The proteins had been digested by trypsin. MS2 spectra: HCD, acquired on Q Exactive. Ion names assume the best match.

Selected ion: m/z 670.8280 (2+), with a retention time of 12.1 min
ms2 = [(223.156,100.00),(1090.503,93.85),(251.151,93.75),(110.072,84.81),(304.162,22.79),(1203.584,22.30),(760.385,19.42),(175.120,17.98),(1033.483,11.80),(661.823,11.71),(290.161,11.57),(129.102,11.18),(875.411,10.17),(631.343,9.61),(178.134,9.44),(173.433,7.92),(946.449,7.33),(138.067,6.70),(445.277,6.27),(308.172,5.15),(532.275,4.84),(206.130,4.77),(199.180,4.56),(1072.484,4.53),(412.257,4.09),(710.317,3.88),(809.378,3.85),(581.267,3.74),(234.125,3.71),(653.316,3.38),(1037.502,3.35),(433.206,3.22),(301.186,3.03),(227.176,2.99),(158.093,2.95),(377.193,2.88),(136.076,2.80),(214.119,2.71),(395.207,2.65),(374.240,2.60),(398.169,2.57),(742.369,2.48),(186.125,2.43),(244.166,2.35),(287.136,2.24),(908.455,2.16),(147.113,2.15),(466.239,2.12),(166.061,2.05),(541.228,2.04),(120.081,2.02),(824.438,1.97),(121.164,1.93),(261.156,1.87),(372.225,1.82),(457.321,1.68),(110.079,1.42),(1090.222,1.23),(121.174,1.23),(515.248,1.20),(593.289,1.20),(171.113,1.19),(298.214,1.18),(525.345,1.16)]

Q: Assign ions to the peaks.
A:
| m/z | ion |
|---|---|
| 110.072 | immonium H |
| 158.093 | y1-NH3 |
| 171.113 | internal-LG |
| 175.120 | y1 |
| 223.156 | a2 |
| 251.151 | b2 |
| 287.136 | y2-NH3 |
| 290.161 | b3-H2O |
| 304.162 | y2 |
| 308.172 | b3 |
| 377.193 | b4-H2O |
| 395.207 | b4 |
| 433.206 | y3 |
| 466.239 | b5 |
| 515.248 | y4-NH3 |
| 532.275 | y4 |
| 581.267 | b6 |
| 593.289 | y11-H2O^2 |
| 631.343 | y5 |
| 661.823 | prec-H2O^2 |
| 710.317 | b7 |
| 742.369 | y6-H2O |
| 760.385 | y6 |
| 809.378 | b8 |
| 875.411 | y7 |
| 908.455 | b9 |
| 946.449 | y8 |
| 1033.483 | y9 |
| 1037.502 | b10 |
| 1072.484 | y10-H2O |
| 1090.503 | y10 |
| 1203.584 | y11 |

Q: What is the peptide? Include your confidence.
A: HLGSADEVVEER, confident

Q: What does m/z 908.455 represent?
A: The ion b9 gives the peak at m/z 908.455; it corresponds to the first 9 residues (HLGSADEVV), charge 1+.